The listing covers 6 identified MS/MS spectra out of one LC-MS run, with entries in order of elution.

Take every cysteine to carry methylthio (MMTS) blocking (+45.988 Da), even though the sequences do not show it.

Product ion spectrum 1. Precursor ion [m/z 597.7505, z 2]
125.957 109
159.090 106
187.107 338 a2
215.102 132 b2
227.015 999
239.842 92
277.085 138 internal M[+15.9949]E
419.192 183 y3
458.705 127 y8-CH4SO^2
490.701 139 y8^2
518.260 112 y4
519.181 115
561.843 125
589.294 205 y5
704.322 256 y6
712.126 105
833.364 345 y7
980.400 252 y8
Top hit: DVM[+15.9949]EDAVEDR 99%
Matched intensity: 57% | Bond coverage: 6 of 9 | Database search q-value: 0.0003 | From protein: Syntaxin-binding protein 2 (STXBP2, Q15833) | Organism: Homo sapiens

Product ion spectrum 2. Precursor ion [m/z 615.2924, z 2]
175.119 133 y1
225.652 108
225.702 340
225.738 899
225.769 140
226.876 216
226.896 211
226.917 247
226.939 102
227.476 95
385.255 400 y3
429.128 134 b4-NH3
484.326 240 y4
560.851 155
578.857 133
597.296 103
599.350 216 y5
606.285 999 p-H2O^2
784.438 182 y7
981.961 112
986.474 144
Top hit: QDDSGQDVPLR 99%
Matched intensity: 43% | Bond coverage: 5 of 10 | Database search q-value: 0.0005 | From protein: Serine/threonine-protein kinase LMTK2 (LMTK2, Q8IWU2) | Organism: Homo sapiens

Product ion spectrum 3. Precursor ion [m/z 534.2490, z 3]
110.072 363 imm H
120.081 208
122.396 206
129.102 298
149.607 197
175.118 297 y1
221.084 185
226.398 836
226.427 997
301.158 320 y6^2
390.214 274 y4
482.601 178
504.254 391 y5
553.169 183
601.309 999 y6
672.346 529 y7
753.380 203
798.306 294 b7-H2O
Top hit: SNIHCNTIAPNAGSR 90%
Matched intensity: 50% | Bond coverage: 5 of 14 | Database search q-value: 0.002 | From protein: Peroxisomal multifunctional enzyme type 2 (HSD17B4, P51659) | Organism: Homo sapiens

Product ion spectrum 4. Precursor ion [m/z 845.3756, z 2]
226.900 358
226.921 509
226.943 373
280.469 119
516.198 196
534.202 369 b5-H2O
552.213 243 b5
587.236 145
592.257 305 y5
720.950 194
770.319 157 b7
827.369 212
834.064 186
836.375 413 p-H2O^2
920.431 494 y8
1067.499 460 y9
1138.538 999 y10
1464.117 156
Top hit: TCTTVAFTQVNSEDK 90%
Matched intensity: 58% | Bond coverage: 4 of 14 | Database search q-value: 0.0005 | From protein: Large ribosomal subunit protein eL8 (RPL7A, P62424) | Organism: Homo sapiens

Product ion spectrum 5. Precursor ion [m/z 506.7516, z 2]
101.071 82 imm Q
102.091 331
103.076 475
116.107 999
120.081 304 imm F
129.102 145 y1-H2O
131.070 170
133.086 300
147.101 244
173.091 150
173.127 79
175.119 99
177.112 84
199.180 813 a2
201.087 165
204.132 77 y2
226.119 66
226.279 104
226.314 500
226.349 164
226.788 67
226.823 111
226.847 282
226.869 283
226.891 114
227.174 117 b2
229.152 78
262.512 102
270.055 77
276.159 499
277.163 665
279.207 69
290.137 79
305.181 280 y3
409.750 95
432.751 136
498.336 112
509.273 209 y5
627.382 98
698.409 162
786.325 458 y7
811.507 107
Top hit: IICQGFTGK 98%
Matched intensity: 26% | Bond coverage: 4 of 8 | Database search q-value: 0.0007 | From protein: Succinate--CoA ligase [ADP/GDP-forming] subunit alpha, mitochondrial (SUCLG1, P53597) | Organism: Homo sapiens

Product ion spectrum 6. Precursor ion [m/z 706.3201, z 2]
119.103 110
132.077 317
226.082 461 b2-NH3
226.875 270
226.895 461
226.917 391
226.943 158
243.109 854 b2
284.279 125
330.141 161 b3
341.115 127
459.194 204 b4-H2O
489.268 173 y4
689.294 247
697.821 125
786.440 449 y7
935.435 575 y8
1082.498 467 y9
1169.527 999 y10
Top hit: NQSFCPTVNLDK 90%
Matched intensity: 65% | Bond coverage: 5 of 11 | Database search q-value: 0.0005 | From protein: Large ribosomal subunit protein uL15 (RPL27A, P46776) | Organism: Homo sapiens

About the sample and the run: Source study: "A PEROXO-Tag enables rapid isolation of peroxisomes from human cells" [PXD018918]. The biological material was derived from Homo sapiens. The study introduces a peroxisome-targeted 3XHA epitope tag (PEROXO-Tag) and an anti-HA immunoprecipitation workflow for rapid isolation of peroxisomes from HEK293T cells, characterised by proteomics. Experimental condition: strain: HEK293T; material: peroxisome immunoprecipitate; extract: anti-HA immunoprecipitation (PEROXO-IP); pool: Control-PEROXO and HA-PEROXO cells combined, high pH fractionated. Proteins were proteolysed with trypsin. Note that the data were acquired on Q Exactive HF-X with HCD fragmentation.